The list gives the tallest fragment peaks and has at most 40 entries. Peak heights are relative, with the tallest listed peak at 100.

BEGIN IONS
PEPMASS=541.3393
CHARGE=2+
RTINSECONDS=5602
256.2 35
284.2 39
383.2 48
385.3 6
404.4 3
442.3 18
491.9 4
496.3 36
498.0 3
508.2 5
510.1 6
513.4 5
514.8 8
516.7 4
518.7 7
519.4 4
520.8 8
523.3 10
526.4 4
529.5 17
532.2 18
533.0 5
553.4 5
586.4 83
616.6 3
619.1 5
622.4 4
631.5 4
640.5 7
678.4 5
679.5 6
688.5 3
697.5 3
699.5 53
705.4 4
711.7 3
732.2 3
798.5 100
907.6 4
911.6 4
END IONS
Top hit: [+57.0215]-ILVLGSGPIR
How sure: 90%
Modified residues: carbamidomethylation on the N-terminus; Elemental formula: C49H88N14O13; Error: -1.4 ppm; Protein match: Carbamoyl phosphate synthase large chain (carB, A6QGA4); Position in protein: 554-563
Matched peaks:
385.3,y3
442.3,y4
529.5,y5
586.4,y6
699.5,y7
798.5,y8
911.6,y9
284.2,b2
383.2,b3
496.3,b4
553.4,b5
640.5,b6
697.5,b7
907.6,b9
622.4,b6-H2O
679.5,b7-H2O
256.2,a2
532.2,precursor-H2O++

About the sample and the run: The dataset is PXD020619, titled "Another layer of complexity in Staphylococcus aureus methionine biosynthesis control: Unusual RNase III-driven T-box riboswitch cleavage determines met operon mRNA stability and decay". This one is from Staphylococcus aureus subsp. aureus str. Newman. Sample conditions: strain: Newman; material: cells; medium: chemically defined medium without methionine; treatment: methionine addition after methionine deprivation; dose: 10 mM methionine; time: 60 min after methionine addition; method: Orbitrap Elite, label-free. For digestion, trypsin was used. These are CID spectra. Fragment m/z values are accurate only to about 0.5.